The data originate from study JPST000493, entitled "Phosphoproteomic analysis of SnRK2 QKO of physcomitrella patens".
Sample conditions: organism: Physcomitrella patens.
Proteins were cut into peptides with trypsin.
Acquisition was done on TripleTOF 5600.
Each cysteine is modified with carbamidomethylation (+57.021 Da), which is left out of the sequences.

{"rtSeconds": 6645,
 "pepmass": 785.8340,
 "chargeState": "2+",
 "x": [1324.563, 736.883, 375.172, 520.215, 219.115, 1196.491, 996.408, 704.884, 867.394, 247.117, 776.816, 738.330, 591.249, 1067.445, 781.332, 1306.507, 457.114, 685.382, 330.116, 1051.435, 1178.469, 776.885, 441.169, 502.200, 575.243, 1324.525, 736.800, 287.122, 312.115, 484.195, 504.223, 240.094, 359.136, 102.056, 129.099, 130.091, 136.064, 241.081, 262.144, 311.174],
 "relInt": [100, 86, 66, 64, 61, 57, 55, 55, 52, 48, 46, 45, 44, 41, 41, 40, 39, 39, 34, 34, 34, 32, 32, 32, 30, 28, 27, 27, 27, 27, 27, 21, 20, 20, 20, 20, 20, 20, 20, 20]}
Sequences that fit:
- M[Oxidation]VQEAEEFAEEDK, 99%
Mods: oxidation on M1
Molecular formula: C65H99N15O28S
Calculated monoisotopic mass: 1569.6505 Da
Error: +1.9 ppm
Backbone bonds with an ion: 7 of 12
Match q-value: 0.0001
Precursor neutral mass: 1569.653 Da
Assigned peaks: y(2) 262.14, y(4) 520.22, y(6) 738.33, y(8) 996.41, y(9) 1067.45, y(10) 1196.49, y(11) 1324.56, b(3) 375.17, b(5) 575.24, b(9) 1051.44, y(10)-18 1178.47, a(2) 219.12, precursor-18^2 776.82, E immonium 102.06